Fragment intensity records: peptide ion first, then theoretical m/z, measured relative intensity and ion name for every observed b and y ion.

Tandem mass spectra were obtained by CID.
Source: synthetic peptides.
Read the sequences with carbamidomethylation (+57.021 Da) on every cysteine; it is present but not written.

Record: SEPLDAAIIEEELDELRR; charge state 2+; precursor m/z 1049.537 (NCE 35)
331.220 (40) y2
427.219 (30) b4
444.304 (40) y3
542.246 (43) b5
573.347 (182) y4
651.338 (28) y10++
688.374 (17) y5
707.880 (17) y11++
743.399 (76) y12++
778.918 (1000) y13++
797.404 (56) b8
801.458 (55) y6
836.431 (40) y14++
892.973 (91) y15++
910.488 (30) b9
930.500 (67) y7
941.499 (536) y16++
962.481 (75) b17++
1059.543 (4) y8
1168.573 (10) b11
1188.585 (22) y9
1297.616 (26) b12
1301.670 (38) y10
1410.700 (33) b13
1414.754 (16) y11
1485.791 (31) y12
1525.727 (49) b14
1556.828 (3) y13
1654.769 (8) b15
1671.855 (21) y14
1784.939 (16) y15
1881.992 (7) y16
1923.955 (36) b17

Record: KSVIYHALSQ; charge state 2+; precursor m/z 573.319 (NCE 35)
216.134 (100) b2
234.108 (443) y2
278.148 (7) y5++
296.179 (8) b5++
315.203 (46) b3
347.193 (82) y3
364.708 (69) b6++
400.227 (232) b7++
416.222 (23) y7++
418.230 (111) y4
428.287 (251) b4
456.769 (221) b8++
465.756 (39) y8++
500.285 (435) b9++
509.272 (132) y9++
555.289 (1000) y5
591.350 (199) b5
718.352 (488) y6
728.409 (363) b6
799.446 (300) b7
831.436 (185) y7
912.530 (896) b8
930.504 (151) y8
999.562 (855) b9
1017.536 (499) y9

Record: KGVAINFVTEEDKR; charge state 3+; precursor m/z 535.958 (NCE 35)
152.111 (12) y2++
175.119 (54) y1
178.618 (1) b4++
186.124 (7) b2
209.624 (8) y3++
235.160 (6) b5++
274.145 (6) y4++
285.192 (22) b3
292.182 (6) b6++
303.214 (470) y2
338.667 (17) y5++
356.229 (46) b4
365.716 (39) b7++
389.190 (217) y6++
415.250 (18) b8++
418.241 (48) y3
465.774 (37) b9++
469.313 (64) b5
512.259 (55) y8++
530.295 (8) b10++
547.283 (104) y4
569.280 (76) y9++
583.356 (163) b6
594.817 (18) b11++
625.822 (69) y10++
652.330 (86) b12++
661.341 (139) y11++
676.326 (173) y5
710.875 (107) y12++
716.378 (14) b13++
730.425 (417) b7
739.386 (1000) y13++
777.374 (745) y6
829.493 (171) b8
876.442 (88) y7
930.541 (45) b9
1023.511 (28) y8
1059.583 (19) b10
1137.553 (29) y9
1188.626 (3) b11
1250.638 (2) y10
1303.653 (51) b12
1321.675 (3) y11
1431.748 (1) b13

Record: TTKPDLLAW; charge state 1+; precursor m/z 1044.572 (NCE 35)
331.198 (3) b3
428.250 (4) b4
502.302 (13) y4
543.277 (109) b5
617.329 (11) y5
656.361 (149) b6
714.382 (534) y6
769.445 (536) b7
840.483 (1000) b8
842.477 (320) y7
943.525 (14) y8

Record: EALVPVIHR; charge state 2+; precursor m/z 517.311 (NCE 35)
175.119 (22) y1
201.087 (53) b2
311.195 (93) y5++
312.178 (23) y2
314.171 (176) b3
360.729 (36) y6++
413.239 (146) b4
417.271 (45) y7++
425.262 (56) y3
430.255 (2) b8++
452.790 (16) y8++
510.292 (7) b5
524.330 (12) y4
609.361 (56) b6
621.383 (1000) y5
720.452 (80) y6
722.445 (6) b7
833.536 (19) y7
859.504 (18) b8
904.573 (1) y8

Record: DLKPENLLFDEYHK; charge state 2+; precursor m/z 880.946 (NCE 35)
284.172 (19) y2
357.213 (23) b3
447.235 (42) y3
454.266 (19) b4
476.232 (1) y7++
576.278 (166) y4
583.309 (32) b5
589.796 (6) y9++
593.311 (4) b10++
657.832 (1) b11++
691.305 (80) y5
697.352 (18) b6
702.843 (244) y11++
739.364 (5) b12++
766.891 (420) y12++
807.894 (189) b13++
810.436 (45) b7
823.433 (917) y13++
838.373 (135) y6
923.520 (45) b8
951.457 (101) y7
1064.541 (44) y8
1070.588 (50) b9
1178.584 (69) y9
1185.615 (167) b10
1307.627 (24) y10
1314.658 (50) b11
1404.679 (1000) y11
1477.721 (57) b12
1532.774 (5) y12
1614.780 (20) b13

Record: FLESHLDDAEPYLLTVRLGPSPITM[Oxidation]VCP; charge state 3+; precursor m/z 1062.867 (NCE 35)
364.192 (22) b6++
375.170 (57) y3
390.202 (66) b3
421.706 (30) b7++
477.234 (32) b4
479.219 (70) b8++
514.738 (50) b9++
522.205 (112) y4
579.259 (39) b10++
614.293 (89) b5
623.253 (229) y5
672.344 (159) y12++
709.317 (189) b12++
721.878 (99) y13++
727.377 (185) b6
736.337 (111) y6
765.859 (183) b13++
772.402 (205) y14++
822.401 (439) b14++
833.390 (644) y7
842.404 (290) b7
872.925 (175) b15++
885.486 (267) y16++
920.422 (207) y8
922.459 (328) b16++
957.431 (571) b8
1015.544 (694) y18++
1017.474 (1000) y9
1028.468 (437) b9
1057.052 (11) b18++
1074.496 (437) y10
1080.066 (6) y19++
1115.584 (74) y20++
1134.089 (124) b20++
1157.511 (477) b10
1187.580 (395) y11
1226.131 (71) b22++
1230.611 (186) y22++
1254.564 (129) b11
1287.153 (160) y23++
1333.197 (140) b24++
1343.681 (393) y12
1355.683 (95) y24++
1399.199 (161) y25++
1417.627 (135) b12
1442.749 (190) y13
1520.262 (55) y27++
1530.711 (46) b13
1543.797 (192) y14
1643.795 (90) b14
1656.881 (37) y15
1744.843 (43) b15

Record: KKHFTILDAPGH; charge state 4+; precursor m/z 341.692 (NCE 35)
107.053 (1) y2++
129.102 (34) b2++
132.090 (4) b3+++
155.579 (492) y3++
156.077 (492) y1
181.113 (2) b4+++
191.098 (60) y4++
213.098 (384) y2
248.611 (54) y5++
252.490 (23) b6+++
257.197 (16) b2
271.166 (28) b4++
290.185 (149) b7+++
305.153 (31) y6++
310.151 (800) y3
321.690 (37) b5++
328.527 (450) b8+++
352.206 (958) b9+++
369.858 (236) y10+++
378.232 (197) b6++
381.188 (296) y4
384.557 (24) b10+++
394.256 (14) b3
403.564 (26) b11+++
412.219 (33) y8++
412.556 (33) y11+++
434.774 (248) b7++
492.287 (1000) b8++
496.215 (119) y5
527.806 (421) b9++
541.325 (4) b4
554.283 (4) y10++
609.299 (1) y6
618.330 (1) y11++
642.372 (10) b5
722.383 (1) y7
755.456 (3) b6
868.540 (1) b7

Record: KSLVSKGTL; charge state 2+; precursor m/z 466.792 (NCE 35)
132.102 (3) y1
214.647 (1) b4++
216.134 (100) b2
233.150 (27) y2
253.153 (1) y5++
258.163 (1) b5++
290.171 (24) y3
329.218 (36) b3
350.721 (4) b7++
359.229 (16) y7++
401.245 (185) b8++
418.266 (72) y4
428.287 (171) b4
505.298 (339) y5
515.319 (59) b5
604.366 (229) y6
643.414 (105) b6
700.435 (39) b7
717.451 (316) y7
801.483 (19) b8
804.483 (1000) y8

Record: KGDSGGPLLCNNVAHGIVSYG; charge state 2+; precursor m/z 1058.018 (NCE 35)
301.151 (12) b3
326.135 (21) y3
388.183 (35) b4
425.203 (24) y4
445.204 (27) b5
493.242 (15) b10++
502.226 (78) b6
538.287 (55) y5
550.264 (14) b11++
595.309 (57) y6
599.278 (21) b7
607.285 (46) b12++
645.798 (26) y12++
692.338 (38) b14++
702.340 (58) y13++
712.362 (98) b8
732.367 (250) y7
760.867 (180) b15++
789.378 (369) b16++
803.405 (132) y8
807.409 (54) y15++
825.446 (261) b9
845.920 (739) b17++
864.430 (44) y17++
895.454 (1000) b18++
902.473 (91) y9
907.946 (73) y18++
938.970 (200) b19++
965.460 (391) y19++
985.477 (166) b10
993.971 (370) y20++
1016.516 (158) y10
1020.502 (581) b20++
1099.520 (54) b11
1130.559 (67) y11
1213.563 (58) b12
1290.590 (222) y12
1312.631 (277) b13
1383.669 (384) b14
1403.674 (149) y13
1516.758 (21) y14
1520.727 (260) b15
1577.749 (36) b16
1613.810 (68) y15
1670.832 (20) y16
1690.833 (25) b17
1727.853 (49) y17
1789.901 (5) b18
1814.885 (79) y18
1876.933 (3) b19
1986.934 (11) y20

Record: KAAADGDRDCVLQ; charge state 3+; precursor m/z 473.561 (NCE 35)
147.076 (104) y1
200.139 (1) b2
229.124 (1) b5++
260.160 (80) y2
271.176 (1) b3
315.148 (1) b7++
342.214 (2) b4
359.229 (6) y3
393.199 (7) b8++
395.697 (2) y6++
450.712 (9) b9++
453.211 (16) y7++
457.241 (7) b5
514.262 (1) b6
519.260 (2) y4
530.727 (23) b10++
574.754 (2) y10++
580.262 (296) b11++
610.272 (9) y11++
629.289 (17) b7
634.286 (2) y5
636.804 (1000) b12++
645.791 (50) y12++
785.390 (1) b8
790.388 (1) y6
900.417 (1) b9
905.415 (1) y7
962.436 (1) y8
1060.448 (1) b10

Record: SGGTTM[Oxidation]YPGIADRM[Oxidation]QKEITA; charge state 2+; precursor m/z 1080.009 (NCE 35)
303.130 (2) b4
404.178 (12) b5
433.229 (4) y4
551.213 (23) b6
561.324 (57) y5
662.304 (7) b13++
689.383 (11) y6
714.276 (118) b7
735.821 (18) b14++
799.851 (5) b15++
804.906 (22) y14++
811.329 (23) b8
836.418 (24) y7
863.898 (161) b16++
868.351 (13) b9
878.424 (66) y15++
928.419 (452) b17++
928.948 (277) y16++
979.471 (43) y17++
981.435 (137) b10
984.961 (1000) b18++
992.519 (381) y8
1007.982 (161) y18++
1035.485 (406) b19++
1036.493 (55) y19++
1052.472 (84) b11
1107.546 (101) y9
1167.499 (171) b12
1178.583 (198) y10
1291.667 (27) y11
1323.600 (38) b13
1348.689 (30) y12
1445.742 (521) y13
1470.635 (36) b14
1598.694 (65) b15
1608.805 (88) y14
1726.789 (17) b16
1755.840 (19) y15
1855.831 (5) b17
1856.888 (6) y16

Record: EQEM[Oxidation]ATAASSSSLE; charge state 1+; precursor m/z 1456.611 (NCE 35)
522.241 (13) y5
534.186 (21) b4
605.224 (14) b5
609.273 (39) y6
680.310 (131) y7
706.271 (96) b6
751.347 (141) y8
777.308 (222) b7
848.345 (441) b8
852.395 (162) y9
923.432 (210) y10
935.378 (230) b9
1022.410 (128) b10
1070.467 (137) y11
1109.442 (226) b11
1196.474 (251) b12
1199.510 (149) y12
1309.558 (1000) b13

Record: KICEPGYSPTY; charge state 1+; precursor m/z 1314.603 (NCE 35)
380.182 (31) y3
402.217 (4) b3
467.214 (34) y4
531.260 (57) b4
628.312 (30) b5
630.277 (10) y5
685.334 (32) b6
687.298 (6) y6
784.351 (1000) y7
848.397 (369) b7
913.394 (50) y8
935.429 (706) b8
1032.482 (28) b9
1073.424 (52) y9
1133.530 (193) b10
1186.509 (23) y10